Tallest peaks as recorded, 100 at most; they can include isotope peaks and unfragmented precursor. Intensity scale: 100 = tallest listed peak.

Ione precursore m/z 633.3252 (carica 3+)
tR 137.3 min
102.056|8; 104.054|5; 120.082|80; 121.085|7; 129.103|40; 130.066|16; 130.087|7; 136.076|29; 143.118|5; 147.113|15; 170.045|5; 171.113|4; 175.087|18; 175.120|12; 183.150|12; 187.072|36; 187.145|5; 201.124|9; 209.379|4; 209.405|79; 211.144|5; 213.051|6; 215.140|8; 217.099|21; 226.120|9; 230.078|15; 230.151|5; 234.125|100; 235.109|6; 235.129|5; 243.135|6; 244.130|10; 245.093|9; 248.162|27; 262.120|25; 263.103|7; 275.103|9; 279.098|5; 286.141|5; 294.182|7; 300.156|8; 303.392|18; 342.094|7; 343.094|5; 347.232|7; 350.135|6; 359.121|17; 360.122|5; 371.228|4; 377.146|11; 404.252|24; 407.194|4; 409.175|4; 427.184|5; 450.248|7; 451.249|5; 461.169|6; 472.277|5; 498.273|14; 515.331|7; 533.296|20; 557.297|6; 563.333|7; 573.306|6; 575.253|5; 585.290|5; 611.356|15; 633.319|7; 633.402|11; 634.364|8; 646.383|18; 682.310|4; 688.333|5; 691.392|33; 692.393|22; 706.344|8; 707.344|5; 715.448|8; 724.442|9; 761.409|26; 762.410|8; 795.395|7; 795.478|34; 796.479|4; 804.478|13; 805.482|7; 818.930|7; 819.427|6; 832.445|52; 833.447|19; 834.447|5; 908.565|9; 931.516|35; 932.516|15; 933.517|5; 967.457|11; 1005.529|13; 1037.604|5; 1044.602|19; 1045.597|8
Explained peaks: y1 +K = 147.113 | y2 +T = 248.162 | y3 +V = 347.232 | y4 +G = 404.252 | y5 +E = 533.296 | y6 +I = 646.383 | y7 +D = 761.409 | y8 +A = 832.445 | y9 +V = 931.516 | y10 +L = 1044.602 | y15++ = 818.930 | b2 +NF = 262.120 | b3 +D = 377.146 | b8 = 967.457 | y1-H2O = 129.103 | y1-NH3 = 130.087 | y2-H2O = 230.151 | b2-NH3 = 245.093 | a2 = 234.125 | int(VA-CO) = 143.118 | int(VA) = 171.113 | int(DA) = 187.072 | int(VT) = 201.124 | int(IE-CO) = 215.140 | int(AY) = 235.109 | int(IE) = 243.135 | int(DK) = 244.130 | int(FD) = 263.103 | int(YD) = 279.098 | int(VAD) = 286.141 | int(ADI) = 300.156 | int(DAY) = 350.135 | int(YDK) = 407.194 | immonium E = 102.056 | immonium F = 120.082 | immonium Y = 136.076 | immonium F iso1 = 121.085 | a2 iso1 = 235.129 | y7 iso1 = 762.410 | y15++ iso1 = 819.427 | y8 iso1 = 833.447 | y8 iso2 = 834.447 | y9 iso1 = 932.516 | y9 iso2 = 933.517 | y10 iso1 = 1045.597
Interpretation: NFDAYDKLVADIEGVTK, probability 0.99
Elemental formula: C85H132N20O29
Bonds covered: 12 of 16
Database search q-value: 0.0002
Order taken from the database: N1-F2, A4-K7

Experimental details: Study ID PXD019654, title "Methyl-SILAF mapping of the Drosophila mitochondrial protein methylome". This sample is of Drosophila melanogaster origin. Peptides were generated by digestion with trypsin. MS2 fragmentation method: HCD.